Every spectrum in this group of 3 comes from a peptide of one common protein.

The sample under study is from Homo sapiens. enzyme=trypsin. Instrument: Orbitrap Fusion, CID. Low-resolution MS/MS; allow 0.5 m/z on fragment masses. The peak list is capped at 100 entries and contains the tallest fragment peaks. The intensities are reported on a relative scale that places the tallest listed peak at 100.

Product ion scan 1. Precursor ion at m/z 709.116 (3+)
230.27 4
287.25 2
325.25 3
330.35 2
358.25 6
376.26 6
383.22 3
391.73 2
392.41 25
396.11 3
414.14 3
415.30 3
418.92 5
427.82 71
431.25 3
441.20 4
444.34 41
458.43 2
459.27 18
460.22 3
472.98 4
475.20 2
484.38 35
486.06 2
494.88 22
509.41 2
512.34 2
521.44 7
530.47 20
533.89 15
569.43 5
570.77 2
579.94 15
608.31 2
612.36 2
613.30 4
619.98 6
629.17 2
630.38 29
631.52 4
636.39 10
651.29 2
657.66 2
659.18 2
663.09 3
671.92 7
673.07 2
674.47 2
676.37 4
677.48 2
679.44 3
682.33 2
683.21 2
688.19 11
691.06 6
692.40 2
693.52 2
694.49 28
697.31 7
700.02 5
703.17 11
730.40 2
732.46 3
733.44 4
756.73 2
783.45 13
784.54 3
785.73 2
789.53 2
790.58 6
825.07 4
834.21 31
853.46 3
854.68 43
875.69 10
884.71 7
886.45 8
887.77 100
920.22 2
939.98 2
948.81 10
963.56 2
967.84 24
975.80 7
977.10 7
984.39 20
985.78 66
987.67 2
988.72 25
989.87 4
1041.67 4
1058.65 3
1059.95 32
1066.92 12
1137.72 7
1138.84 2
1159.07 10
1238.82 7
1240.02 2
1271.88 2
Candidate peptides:
1. (tmt)-GATPGK(ac)ALVATPGK(tmt)K(tmt) 99%
Ions assigned:
mz,ion
790.58,y3
887.77,y4
444.34,y4²⁺
988.72,y5
494.88,y5²⁺
1059.95,y6
530.47,y6²⁺
1159.07,y7
579.94,y7²⁺
1271.88,y8
636.39,y8²⁺
834.21,y12²⁺
884.71,y13²⁺
459.27,b3
783.45,b6
392.41,b6²⁺
854.68,b7
427.82,b7²⁺
967.84,b8
484.38,b8²⁺
1066.92,b9
533.89,b9²⁺
1137.72,b10
1238.82,b11
697.31,b13²⁺
688.19,b13-H2O²⁺
330.35,a2
875.69,b14²⁺ or y13-H2O²⁺
460.22,b3 isotope
784.54,b6 isotope
989.87,y5 isotope
1138.84,b10 isotope
1240.02,b11 isotope

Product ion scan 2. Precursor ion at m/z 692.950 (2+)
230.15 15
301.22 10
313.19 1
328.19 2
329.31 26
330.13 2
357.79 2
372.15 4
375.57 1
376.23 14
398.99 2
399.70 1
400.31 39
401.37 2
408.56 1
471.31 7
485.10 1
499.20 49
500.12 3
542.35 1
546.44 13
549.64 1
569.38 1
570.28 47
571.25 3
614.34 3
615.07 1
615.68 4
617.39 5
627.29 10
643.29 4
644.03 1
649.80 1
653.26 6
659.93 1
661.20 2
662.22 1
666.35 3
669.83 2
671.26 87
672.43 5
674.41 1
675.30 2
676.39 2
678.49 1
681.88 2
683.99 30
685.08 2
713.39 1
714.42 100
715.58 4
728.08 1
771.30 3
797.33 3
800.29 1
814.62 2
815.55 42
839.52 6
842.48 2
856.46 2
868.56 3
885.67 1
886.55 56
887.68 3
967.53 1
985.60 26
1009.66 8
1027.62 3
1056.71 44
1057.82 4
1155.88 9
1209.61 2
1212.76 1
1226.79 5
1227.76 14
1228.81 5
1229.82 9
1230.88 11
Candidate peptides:
1. (tmt)-VAVATPAK(ac)K(tmt) 99%
Ions assigned:
mz,ion
376.23,y1
546.44,y2
617.39,y3
714.42,y4
815.55,y5
886.55,y6
985.60,y7
1056.71,y8
329.31,b1
400.31,b2
499.20,b3
570.28,b4
671.26,b5
839.52,b7
1009.66,b8
868.56,y6-H2O
301.22,a1
372.15,a2
471.31,a3
683.99,prec-H2O²⁺
401.37,b2 isotope
500.12,b3 isotope
571.25,b4 isotope
672.43,b5 isotope
715.58,y4 isotope
887.68,y6 isotope
1057.82,y8 isotope

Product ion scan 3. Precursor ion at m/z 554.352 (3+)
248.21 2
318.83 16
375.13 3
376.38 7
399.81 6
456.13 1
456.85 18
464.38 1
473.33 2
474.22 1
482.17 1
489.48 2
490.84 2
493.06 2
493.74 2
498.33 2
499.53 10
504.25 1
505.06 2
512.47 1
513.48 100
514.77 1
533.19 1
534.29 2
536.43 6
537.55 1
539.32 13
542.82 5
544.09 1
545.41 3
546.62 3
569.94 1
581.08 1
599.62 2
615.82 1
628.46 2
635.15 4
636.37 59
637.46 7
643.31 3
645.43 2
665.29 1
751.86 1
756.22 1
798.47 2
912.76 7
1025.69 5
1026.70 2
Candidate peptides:
1. (tmt)-TLLAK(ac)NLPYK(tmt) 99%
Ions assigned:
mz,ion
376.38,y1
539.32,y2
636.37,y3
318.83,y3²⁺
798.47,b5
399.81,b5²⁺
912.76,b6
456.85,b6²⁺
1025.69,b7
513.48,b7²⁺
643.31,b9²⁺
637.46,y3 isotope
1026.70,b7 isotope

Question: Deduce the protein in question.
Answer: Nucleolin (NCL, P19338).

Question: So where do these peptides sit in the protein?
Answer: VAVATPAKK (72-80), GATPGKALVATPGKK (111-125), TLLAKNLPYK (394-403).

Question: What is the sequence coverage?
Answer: The protein has 710 residues and they cover 34 of them (5%).